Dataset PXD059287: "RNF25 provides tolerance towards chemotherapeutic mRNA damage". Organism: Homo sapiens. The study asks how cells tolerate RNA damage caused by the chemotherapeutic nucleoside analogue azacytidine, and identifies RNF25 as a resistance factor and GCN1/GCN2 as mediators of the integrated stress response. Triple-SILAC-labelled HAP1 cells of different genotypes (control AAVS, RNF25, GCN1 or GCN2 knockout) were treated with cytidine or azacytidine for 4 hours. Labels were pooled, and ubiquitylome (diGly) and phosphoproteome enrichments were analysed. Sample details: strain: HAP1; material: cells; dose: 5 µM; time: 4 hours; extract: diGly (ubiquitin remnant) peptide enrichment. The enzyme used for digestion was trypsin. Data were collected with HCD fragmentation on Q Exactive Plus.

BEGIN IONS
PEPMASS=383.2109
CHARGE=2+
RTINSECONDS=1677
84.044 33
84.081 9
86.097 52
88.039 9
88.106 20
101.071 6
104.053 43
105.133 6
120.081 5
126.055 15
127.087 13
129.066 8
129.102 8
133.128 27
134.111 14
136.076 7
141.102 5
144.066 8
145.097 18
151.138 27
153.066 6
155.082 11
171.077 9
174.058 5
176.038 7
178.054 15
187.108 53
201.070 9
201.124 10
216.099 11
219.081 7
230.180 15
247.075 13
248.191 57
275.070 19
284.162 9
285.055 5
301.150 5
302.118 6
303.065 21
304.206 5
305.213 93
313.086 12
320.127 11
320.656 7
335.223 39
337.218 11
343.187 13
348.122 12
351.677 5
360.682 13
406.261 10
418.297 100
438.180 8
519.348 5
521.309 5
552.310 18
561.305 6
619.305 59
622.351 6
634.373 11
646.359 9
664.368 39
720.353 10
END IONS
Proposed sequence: MDLAPSK[Label:2H(4)]
How sure: fairly high
Chemical formula: C32H52[2H]4N8O11S; Monoisotopic mass: 764.4040 Da; Precursor error: +4.2 ppm; Explained intensity: 23%; Bonds covered: 5 of 6; Order taken from the database: P5-S6
Interpreted peaks: L/I immonium 86.097, D immonium 88.039, M immonium 104.053, y_1-H2O+ 133.128, y_1-NH3+ 134.111, y_1+ 151.138, a_2+ 219.081, b_2+ 247.075, y_3+ 335.223, y_4+ 406.261, y_5+ 519.348, y_6+ 634.373